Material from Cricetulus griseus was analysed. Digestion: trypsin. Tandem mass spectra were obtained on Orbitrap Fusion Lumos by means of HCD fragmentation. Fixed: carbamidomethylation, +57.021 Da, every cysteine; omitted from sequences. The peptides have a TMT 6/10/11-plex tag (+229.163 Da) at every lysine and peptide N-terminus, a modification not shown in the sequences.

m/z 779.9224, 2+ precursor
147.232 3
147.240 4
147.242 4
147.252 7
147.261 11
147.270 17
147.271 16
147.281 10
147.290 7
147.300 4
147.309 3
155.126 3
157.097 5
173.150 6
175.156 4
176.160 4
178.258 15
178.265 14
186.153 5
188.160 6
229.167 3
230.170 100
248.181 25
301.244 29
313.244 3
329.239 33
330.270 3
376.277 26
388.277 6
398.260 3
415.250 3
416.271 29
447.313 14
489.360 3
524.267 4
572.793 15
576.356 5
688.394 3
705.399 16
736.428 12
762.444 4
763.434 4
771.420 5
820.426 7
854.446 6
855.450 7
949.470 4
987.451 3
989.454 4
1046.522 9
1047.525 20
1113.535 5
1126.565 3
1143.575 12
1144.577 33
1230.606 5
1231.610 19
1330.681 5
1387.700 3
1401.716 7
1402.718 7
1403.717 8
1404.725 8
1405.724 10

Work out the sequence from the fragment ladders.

The 2+ precursor ion, m/z 779.9224, has neutral mass 1557.830 Da.

y series, read from the C-terminus, beginning at water plus a proton (19.018):
y1 376.277: +357.259 = K(+229.16)
y2 447.313: +71.036 = A
y3 576.356: +129.043 = E
y4 705.399: +129.043 = E
y5 820.426: +115.027 = D
y6 949.470: +129.044 = E
y7 1046.522: +97.052 = P
y8 1143.575: +97.053 = P
y9 1230.606: +87.031 = S
Going from the last y ion to the whole peptide (MH+): 328.23 = V with the terminal +229.16

b series, read from the N-terminus, starting from a proton (1.007):
b1 329.239: +328.232 = V with the terminal +229.16
b2 416.271: +87.032 = S
b(n) 854.446: +438.175 = an unassigned stretch

Calculated mass 1557.829 Da; matched peptide VSPPEDEEAK.

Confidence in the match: 99%
Assigned peaks:
- intact tag, 230.170
- a1, 301.244
- b1, 329.239
- y1, 376.277
- a2, 388.277
- b2-H2O, 398.260
- b2, 416.271
- y2, 447.313
- y3, 576.356
- y4, 705.399
- y5, 820.426
- b6, 854.446
- y6, 949.470
- y7, 1046.522
- y8, 1143.575
- y9, 1230.606